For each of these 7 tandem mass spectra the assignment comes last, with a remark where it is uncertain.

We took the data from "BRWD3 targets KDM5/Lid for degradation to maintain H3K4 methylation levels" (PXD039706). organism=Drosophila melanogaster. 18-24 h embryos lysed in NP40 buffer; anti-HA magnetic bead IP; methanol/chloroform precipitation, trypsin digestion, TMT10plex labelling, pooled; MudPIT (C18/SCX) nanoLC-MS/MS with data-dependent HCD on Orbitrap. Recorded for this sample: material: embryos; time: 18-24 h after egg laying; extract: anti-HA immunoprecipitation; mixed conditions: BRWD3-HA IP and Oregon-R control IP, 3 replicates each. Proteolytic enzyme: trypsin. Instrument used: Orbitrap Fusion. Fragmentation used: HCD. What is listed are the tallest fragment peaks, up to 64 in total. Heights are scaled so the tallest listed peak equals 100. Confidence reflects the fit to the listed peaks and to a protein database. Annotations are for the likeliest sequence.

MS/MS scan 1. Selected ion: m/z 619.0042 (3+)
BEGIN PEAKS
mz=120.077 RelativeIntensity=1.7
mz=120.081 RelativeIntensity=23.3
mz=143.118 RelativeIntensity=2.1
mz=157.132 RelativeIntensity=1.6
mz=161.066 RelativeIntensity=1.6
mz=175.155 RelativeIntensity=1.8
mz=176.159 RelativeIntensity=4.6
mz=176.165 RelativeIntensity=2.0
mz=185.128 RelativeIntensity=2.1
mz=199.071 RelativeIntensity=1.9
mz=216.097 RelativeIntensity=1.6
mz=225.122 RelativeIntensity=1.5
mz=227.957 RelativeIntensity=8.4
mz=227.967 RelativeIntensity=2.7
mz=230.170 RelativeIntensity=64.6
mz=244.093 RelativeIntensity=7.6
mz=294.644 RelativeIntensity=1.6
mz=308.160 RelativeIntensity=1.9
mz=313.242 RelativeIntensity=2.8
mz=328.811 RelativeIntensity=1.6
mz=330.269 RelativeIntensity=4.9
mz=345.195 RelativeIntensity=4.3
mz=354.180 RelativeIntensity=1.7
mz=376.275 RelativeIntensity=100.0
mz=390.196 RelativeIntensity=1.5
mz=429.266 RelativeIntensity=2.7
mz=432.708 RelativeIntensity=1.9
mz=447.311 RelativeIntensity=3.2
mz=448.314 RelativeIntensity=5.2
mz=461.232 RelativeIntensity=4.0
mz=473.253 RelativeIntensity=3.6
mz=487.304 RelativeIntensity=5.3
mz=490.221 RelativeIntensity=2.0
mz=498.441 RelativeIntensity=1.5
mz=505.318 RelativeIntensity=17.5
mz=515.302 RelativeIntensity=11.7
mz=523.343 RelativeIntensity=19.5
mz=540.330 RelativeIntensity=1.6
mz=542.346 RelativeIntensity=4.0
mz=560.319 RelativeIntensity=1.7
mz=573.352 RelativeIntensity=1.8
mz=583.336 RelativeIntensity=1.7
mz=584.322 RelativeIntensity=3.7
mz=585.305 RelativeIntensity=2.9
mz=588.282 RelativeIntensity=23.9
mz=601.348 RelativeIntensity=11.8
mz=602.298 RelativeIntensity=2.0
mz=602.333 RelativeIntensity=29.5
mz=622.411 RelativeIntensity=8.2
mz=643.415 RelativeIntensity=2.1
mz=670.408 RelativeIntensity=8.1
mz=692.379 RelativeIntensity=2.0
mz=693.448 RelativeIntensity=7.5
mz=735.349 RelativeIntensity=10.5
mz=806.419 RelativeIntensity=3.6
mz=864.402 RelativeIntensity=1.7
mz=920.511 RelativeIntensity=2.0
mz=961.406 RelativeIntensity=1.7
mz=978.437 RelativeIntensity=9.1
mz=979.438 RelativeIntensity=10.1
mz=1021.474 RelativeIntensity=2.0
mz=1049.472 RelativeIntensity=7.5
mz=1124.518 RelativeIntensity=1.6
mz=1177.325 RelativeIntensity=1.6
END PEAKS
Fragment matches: [(376.275, "y1"), (230.170, "intact tag"), (588.282, "b3"), (120.081, "immonium F"), (523.343, "y2"), (735.349, "b4"), (979.438, "b6 isotope"), (978.437, "b6"), (622.411, "y3"), (244.093, "int QD"), (1049.472, "b7"), (693.448, "y4"), (345.195, "b1"), (473.253, "b2"), (185.128, "int AL"), (1021.474, "a7"), (961.406, "b6-NH3"), (216.097, "int QD-CO"), (157.132, "int AL-CO")]
Proposed peptides:
#1 (+229.16)-DQDFQDALAVFK(+229.16)	confident, 99%
Modified residues: a TMT 6/10/11-plex tag on the N-terminus and a TMT 6/10/11-plex tag on K12; Species: Drosophila melanogaster; Order not fixed by the main ion series: Q5-D6

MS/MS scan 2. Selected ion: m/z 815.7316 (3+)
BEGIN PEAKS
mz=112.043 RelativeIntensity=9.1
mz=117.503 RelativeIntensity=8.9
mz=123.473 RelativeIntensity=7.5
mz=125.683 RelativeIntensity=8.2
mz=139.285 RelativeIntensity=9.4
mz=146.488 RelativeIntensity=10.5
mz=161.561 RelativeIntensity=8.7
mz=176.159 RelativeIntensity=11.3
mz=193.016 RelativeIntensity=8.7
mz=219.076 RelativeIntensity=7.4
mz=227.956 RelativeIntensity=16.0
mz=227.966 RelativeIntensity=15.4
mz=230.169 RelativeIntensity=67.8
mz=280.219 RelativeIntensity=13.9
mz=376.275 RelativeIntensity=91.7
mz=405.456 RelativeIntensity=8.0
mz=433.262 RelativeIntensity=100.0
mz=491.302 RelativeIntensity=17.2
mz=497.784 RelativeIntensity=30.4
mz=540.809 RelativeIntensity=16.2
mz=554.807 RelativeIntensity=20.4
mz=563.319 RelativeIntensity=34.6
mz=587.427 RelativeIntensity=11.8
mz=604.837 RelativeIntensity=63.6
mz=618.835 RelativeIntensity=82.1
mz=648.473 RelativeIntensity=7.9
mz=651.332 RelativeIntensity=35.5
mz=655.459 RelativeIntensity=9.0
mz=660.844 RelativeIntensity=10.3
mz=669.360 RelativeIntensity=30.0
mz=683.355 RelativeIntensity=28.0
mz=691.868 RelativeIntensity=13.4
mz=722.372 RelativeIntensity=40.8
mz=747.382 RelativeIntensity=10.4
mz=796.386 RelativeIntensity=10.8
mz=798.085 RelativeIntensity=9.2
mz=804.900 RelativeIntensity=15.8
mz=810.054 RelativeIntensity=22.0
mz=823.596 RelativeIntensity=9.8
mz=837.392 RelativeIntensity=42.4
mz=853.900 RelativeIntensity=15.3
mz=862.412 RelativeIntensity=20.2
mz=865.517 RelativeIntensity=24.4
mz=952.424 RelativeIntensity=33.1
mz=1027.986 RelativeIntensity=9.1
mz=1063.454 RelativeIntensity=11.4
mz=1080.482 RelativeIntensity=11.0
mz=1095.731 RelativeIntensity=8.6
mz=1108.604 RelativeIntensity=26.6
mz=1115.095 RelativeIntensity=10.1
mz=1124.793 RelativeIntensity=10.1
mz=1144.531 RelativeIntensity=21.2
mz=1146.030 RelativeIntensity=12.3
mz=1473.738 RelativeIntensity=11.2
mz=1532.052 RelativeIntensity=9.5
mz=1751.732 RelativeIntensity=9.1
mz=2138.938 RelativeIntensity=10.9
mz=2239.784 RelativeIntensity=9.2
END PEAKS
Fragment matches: [(433.262, "b3 2+"), (376.275, "y1"), (618.835, "b6 2+"), (230.169, "intact tag"), (837.392, "y5"), (722.372, "y4"), (651.332, "y3"), (952.424, "y6"), (497.784, "b4 2+"), (683.355, "b7 2+"), (1108.604, "b5"), (865.517, "b3"), (810.054, "precursor-NH3 3+"), (554.807, "b5 2+"), (862.412, "b10 2+"), (491.302, "y2"), (804.900, "b9 2+"), (853.900, "b10-NH3 2+"), (587.427, "b1"), (1063.454, "y7-NH3"), (1080.482, "y7"), (796.386, "b9-NH3 2+"), (747.382, "b8 2+")]
Proposed peptides:
#1 (+229.16)-K(+229.16)YDENQEQDDAC(+57.02)DK(+229.16)	confident, 99%
Modified residues: a TMT 6/10/11-plex tag on the N-terminus, a TMT 6/10/11-plex tag on K1, carbamidomethylation on C12 and a TMT 6/10/11-plex tag on K14; Species: Drosophila melanogaster; Order not fixed by the main ion series: Y2-D3

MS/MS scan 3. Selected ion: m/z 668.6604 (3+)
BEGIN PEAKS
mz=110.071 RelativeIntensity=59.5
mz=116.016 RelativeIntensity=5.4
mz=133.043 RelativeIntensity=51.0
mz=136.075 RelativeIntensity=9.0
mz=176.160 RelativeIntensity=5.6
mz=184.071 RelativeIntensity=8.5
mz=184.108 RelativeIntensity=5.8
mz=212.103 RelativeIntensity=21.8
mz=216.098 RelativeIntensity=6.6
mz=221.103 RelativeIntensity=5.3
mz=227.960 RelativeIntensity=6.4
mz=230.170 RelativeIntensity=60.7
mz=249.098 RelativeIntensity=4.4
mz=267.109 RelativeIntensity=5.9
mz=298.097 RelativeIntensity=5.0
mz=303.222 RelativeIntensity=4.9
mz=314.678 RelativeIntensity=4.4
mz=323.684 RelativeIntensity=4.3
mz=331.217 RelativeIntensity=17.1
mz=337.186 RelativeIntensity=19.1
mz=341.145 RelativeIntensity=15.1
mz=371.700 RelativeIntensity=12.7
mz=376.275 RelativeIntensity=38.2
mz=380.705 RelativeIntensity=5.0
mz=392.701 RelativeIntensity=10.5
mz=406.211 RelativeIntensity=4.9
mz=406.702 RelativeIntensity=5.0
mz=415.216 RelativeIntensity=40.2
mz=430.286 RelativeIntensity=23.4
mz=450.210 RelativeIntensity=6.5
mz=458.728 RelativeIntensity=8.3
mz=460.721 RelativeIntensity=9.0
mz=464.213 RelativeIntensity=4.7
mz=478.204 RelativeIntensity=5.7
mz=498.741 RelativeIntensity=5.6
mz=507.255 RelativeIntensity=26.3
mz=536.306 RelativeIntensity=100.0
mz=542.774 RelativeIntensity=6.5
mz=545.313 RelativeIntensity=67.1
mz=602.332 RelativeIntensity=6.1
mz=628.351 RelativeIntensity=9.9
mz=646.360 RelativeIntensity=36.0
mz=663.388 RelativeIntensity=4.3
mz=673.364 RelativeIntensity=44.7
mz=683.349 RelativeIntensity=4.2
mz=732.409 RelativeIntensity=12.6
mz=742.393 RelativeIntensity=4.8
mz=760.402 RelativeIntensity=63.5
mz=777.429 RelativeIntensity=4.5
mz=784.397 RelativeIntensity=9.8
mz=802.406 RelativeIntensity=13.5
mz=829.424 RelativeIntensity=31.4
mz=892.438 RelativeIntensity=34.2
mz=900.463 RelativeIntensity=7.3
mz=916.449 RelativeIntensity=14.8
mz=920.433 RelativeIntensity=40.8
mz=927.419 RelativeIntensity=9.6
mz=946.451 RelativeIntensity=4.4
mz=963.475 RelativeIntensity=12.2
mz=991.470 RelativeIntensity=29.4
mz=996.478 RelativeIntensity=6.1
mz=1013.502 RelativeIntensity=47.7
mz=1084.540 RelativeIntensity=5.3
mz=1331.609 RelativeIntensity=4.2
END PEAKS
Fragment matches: [(230.170, "intact tag"), (1013.502, "y6"), (376.275, "y1"), (507.255, "y6 2+"), (542.774, "y7 2+"), (996.478, "y6-NH3"), (498.741, "y6-NH3 2+"), (1084.540, "y7")]
Proposed peptides:
#1 (+229.16)-MEDDVTAM(+15.99)EFVDK(+229.16)	likely, 80%

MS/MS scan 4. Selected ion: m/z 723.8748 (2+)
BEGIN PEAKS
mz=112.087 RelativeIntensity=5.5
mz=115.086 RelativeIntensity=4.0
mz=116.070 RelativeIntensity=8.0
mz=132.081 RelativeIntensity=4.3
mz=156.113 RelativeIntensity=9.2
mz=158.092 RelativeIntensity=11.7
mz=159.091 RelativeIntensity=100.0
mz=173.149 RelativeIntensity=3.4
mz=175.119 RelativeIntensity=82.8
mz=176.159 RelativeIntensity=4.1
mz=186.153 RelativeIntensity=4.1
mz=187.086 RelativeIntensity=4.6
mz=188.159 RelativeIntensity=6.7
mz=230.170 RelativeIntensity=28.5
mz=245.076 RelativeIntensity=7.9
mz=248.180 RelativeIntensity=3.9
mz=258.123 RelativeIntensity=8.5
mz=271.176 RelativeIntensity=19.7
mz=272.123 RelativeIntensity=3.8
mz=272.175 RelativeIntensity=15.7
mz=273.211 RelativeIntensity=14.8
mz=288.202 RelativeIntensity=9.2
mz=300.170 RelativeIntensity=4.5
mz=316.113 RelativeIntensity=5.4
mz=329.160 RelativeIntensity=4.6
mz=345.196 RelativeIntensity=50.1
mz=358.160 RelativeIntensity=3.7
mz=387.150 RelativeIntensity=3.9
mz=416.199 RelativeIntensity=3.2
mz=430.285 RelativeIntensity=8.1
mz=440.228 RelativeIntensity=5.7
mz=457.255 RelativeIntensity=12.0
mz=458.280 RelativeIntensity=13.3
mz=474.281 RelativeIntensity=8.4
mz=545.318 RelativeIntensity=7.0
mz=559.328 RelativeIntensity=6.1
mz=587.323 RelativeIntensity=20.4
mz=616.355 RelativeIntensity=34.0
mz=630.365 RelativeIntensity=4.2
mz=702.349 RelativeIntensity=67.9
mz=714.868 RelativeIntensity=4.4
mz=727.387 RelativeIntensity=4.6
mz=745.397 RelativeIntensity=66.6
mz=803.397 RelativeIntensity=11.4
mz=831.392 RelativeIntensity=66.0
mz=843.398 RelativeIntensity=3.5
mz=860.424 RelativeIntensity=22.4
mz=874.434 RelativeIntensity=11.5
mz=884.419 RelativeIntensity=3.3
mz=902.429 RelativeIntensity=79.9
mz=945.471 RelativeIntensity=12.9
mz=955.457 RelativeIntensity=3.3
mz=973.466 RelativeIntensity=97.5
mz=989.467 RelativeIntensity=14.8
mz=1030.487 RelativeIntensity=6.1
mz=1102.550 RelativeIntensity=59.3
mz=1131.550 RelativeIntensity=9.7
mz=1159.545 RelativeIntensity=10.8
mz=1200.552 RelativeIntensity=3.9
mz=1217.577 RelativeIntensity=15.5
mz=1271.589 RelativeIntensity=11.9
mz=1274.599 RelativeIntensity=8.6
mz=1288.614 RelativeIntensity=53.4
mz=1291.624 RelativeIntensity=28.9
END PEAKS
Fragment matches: [(159.091, "immonium W"), (973.466, "b7"), (175.119, "y1"), (902.429, "b6"), (702.349, "b4"), (745.397, "y6"), (831.392, "b5"), (1102.550, "y9"), (345.196, "b1"), (616.355, "y5"), (230.170, "intact tag"), (860.424, "y7"), (587.323, "b3"), (271.176, "y2-NH3"), (989.467, "y8"), (458.280, "b2"), (945.471, "a7"), (457.255, "y3-NH3"), (158.092, "y1-NH3"), (874.434, "a6"), (803.397, "a5"), (1159.545, "b8"), (1131.550, "a8"), (288.202, "y2"), (258.123, "int AW"), (474.281, "y3"), (430.285, "a2"), (245.076, "int ED"), (545.318, "y4"), (559.328, "a3"), (112.087, "immonium R-NH3"), (316.113, "int DEA"), (727.387, "y6-H2O"), (329.160, "int AAW"), (300.170, "y5-NH3 2+"), (714.868, "precursor-H2O 2+"), (387.150, "int DEAA"), (272.123, "int EAA"), (358.160, "int LED"), (843.398, "y7-NH3"), (884.419, "b6-H2O"), (955.457, "b7-H2O")]
Proposed peptides:
#1 (+229.16)-DLEDEAAWIR	confident, 99%
Modified residues: a TMT 6/10/11-plex tag on the N-terminus; Species: Drosophila melanogaster; Order not fixed by the main ion series: none

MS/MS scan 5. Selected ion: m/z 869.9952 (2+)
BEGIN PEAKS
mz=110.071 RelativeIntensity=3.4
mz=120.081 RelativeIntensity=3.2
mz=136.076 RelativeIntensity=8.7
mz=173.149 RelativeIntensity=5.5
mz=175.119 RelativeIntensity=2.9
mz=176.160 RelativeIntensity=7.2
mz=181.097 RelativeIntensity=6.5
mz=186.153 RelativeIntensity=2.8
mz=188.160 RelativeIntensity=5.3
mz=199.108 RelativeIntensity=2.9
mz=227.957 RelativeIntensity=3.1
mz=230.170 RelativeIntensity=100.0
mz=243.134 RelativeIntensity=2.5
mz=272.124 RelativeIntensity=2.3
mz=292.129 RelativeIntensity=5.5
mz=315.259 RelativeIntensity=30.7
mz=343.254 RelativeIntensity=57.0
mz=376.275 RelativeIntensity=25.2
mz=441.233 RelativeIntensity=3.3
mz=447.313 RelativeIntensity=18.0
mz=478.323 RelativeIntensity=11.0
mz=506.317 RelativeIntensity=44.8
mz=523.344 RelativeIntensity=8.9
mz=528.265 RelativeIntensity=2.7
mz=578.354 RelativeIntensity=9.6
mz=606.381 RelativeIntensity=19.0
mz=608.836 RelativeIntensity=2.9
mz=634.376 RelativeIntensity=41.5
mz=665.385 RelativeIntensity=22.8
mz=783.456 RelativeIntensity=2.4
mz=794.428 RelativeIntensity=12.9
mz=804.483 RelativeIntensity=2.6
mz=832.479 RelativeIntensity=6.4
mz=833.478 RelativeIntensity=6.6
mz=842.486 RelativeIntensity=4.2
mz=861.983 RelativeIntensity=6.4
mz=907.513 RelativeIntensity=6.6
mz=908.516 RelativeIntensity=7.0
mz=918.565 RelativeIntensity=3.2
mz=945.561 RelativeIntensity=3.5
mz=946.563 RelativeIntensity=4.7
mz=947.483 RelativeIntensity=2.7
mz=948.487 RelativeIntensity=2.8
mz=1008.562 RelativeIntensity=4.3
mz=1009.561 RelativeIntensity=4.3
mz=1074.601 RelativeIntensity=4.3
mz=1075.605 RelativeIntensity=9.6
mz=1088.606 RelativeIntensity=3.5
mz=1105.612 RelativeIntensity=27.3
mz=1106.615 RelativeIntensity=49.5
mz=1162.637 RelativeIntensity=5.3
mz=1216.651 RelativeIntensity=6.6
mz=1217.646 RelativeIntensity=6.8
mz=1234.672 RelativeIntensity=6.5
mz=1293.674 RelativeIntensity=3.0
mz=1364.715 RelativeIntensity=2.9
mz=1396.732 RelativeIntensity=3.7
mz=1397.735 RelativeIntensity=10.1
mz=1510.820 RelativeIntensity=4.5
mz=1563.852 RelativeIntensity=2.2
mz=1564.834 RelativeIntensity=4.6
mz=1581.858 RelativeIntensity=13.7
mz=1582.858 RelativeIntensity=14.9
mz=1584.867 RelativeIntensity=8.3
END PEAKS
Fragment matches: [(230.170, "intact tag"), (343.254, "b1"), (506.317, "b2"), (634.376, "b3"), (315.259, "a1"), (1105.612, "y8"), (376.275, "y1"), (665.385, "y4"), (606.381, "a3"), (447.313, "y2"), (794.428, "y5"), (478.323, "a2"), (578.354, "y3"), (136.076, "immonium Y"), (908.516, "y6 isotope"), (1217.646, "y9-NH3 isotope"), (833.478, "b5 isotope"), (907.513, "y6"), (1216.651, "y9-NH3"), (181.097, "int PT-H2O"), (832.479, "b5"), (292.129, "int YQ"), (1009.561, "y7 isotope"), (1008.562, "y7"), (1074.601, "b7"), (1396.732, "y10"), (945.561, "b6"), (441.233, "int PTLE"), (199.108, "int PT"), (528.265, "int PTLES"), (804.483, "a5"), (243.134, "int LE")]
Proposed peptides:
#1 (+229.16)-LYQPTLESMAK(+229.16)	confident, 99%
Modified residues: a TMT 6/10/11-plex tag on the N-terminus and a TMT 6/10/11-plex tag on K11; Species: Drosophila melanogaster; Order not fixed by the main ion series: none

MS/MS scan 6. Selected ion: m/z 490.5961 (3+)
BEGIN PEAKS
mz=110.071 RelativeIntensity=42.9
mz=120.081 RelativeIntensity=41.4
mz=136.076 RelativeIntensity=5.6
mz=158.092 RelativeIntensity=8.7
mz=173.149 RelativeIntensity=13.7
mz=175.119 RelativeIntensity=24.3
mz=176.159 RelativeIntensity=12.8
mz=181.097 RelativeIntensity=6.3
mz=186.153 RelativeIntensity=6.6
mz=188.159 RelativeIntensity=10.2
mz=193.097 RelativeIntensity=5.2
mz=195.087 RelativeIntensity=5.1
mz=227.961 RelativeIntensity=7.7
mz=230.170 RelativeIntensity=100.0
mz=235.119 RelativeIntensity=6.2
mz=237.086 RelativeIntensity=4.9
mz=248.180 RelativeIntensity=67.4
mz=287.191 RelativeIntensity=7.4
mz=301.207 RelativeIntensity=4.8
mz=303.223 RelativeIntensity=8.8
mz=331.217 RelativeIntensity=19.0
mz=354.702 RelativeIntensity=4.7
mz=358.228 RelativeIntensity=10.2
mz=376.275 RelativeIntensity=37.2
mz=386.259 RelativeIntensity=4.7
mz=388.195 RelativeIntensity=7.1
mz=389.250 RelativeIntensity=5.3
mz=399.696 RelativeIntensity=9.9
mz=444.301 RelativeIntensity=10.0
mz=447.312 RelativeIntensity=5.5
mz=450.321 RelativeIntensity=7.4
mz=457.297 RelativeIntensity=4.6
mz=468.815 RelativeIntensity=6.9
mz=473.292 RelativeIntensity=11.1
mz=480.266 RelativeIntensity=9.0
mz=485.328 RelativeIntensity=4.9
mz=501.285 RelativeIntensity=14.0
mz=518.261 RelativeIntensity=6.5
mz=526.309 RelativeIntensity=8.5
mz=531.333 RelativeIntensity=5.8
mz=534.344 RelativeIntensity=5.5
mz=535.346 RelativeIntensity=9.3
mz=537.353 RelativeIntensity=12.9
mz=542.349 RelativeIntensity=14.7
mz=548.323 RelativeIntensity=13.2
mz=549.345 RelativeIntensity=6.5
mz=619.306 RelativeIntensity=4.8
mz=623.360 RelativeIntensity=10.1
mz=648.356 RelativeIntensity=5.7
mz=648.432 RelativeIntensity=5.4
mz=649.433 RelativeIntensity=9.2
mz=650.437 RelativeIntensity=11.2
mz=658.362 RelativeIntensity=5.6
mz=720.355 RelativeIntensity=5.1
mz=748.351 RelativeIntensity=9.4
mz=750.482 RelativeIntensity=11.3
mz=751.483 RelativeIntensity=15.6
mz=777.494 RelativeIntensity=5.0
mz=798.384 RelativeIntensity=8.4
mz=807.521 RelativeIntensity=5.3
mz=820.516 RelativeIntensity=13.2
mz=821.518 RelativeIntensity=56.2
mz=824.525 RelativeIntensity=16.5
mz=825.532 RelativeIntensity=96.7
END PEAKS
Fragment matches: [(230.170, "intact tag"), (110.071, "immonium H"), (175.119, "y1"), (623.360, "y5"), (748.351, "b5"), (158.092, "y1-NH3"), (526.309, "y4"), (518.261, "b3"), (389.250, "y3"), (720.355, "a5"), (619.306, "b4")]
Proposed peptides:
#1 (+229.16)-C(+57.02)GATEVPHTIR	probable, 90%
Modified residues: a TMT 6/10/11-plex tag on the N-terminus and carbamidomethylation on C1; Species: Drosophila melanogaster; Order not fixed by the main ion series: C1-A3, T9-I10

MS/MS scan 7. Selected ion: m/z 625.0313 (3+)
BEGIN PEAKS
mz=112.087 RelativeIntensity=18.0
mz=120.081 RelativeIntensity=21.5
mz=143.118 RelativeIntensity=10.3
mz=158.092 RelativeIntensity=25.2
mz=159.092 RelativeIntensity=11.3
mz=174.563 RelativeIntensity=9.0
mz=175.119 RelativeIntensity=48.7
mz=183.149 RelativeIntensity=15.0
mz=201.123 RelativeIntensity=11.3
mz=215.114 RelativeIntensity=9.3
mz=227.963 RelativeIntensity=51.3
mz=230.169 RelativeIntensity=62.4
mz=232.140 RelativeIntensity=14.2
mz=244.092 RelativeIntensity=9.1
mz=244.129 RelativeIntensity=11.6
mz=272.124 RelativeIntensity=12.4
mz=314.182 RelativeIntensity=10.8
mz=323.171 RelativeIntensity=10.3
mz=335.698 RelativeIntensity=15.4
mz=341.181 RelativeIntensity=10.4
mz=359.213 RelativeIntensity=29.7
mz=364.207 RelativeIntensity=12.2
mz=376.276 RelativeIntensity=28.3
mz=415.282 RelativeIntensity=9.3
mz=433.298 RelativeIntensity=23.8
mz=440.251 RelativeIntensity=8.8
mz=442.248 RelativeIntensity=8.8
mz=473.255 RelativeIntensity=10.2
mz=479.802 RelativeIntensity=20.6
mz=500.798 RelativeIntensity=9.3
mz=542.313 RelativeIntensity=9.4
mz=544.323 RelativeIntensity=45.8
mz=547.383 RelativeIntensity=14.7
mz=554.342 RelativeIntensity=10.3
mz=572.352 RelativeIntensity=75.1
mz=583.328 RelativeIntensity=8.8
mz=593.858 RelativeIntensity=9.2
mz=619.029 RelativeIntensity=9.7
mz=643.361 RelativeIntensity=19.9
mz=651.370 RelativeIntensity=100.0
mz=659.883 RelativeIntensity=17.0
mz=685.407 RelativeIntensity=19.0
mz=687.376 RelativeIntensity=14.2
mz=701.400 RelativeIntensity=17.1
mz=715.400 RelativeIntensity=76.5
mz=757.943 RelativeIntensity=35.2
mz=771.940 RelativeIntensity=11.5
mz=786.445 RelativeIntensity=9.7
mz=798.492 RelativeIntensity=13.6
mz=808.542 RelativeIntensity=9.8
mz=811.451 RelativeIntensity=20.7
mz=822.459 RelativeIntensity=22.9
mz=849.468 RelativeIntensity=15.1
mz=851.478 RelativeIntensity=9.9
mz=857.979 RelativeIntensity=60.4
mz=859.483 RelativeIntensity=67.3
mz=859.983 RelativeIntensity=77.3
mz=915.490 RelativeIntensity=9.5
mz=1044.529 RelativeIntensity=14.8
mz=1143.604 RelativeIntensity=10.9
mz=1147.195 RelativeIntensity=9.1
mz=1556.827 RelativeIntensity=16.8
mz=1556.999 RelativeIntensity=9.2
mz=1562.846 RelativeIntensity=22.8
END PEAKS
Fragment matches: [(651.370, "b7 2+"), (715.400, "b8 2+"), (572.352, "y5"), (230.169, "intact tag"), (175.119, "y1"), (544.323, "b5 2+"), (757.943, "y11 2+"), (359.213, "b1"), (158.092, "y1-NH3"), (479.802, "b4 2+"), (112.087, "immonium R-NH3"), (701.400, "y10 2+"), (1044.529, "y9"), (232.140, "y2"), (687.376, "y6"), (771.940, "b9 2+"), (314.182, "y3-NH3"), (786.445, "y7"), (619.029, "precursor-H2O 3+"), (915.490, "y8"), (215.114, "y2-NH3"), (415.282, "b3 2+"), (593.858, "b6 2+"), (244.092, "int DQ")]
Proposed peptides:
#1 (+229.16)-ELK(+229.16)EEVDQLVGR	confident, 99%
Modified residues: a TMT 6/10/11-plex tag on the N-terminus and a TMT 6/10/11-plex tag on K3; Species: Drosophila melanogaster; Order not fixed by the main ion series: none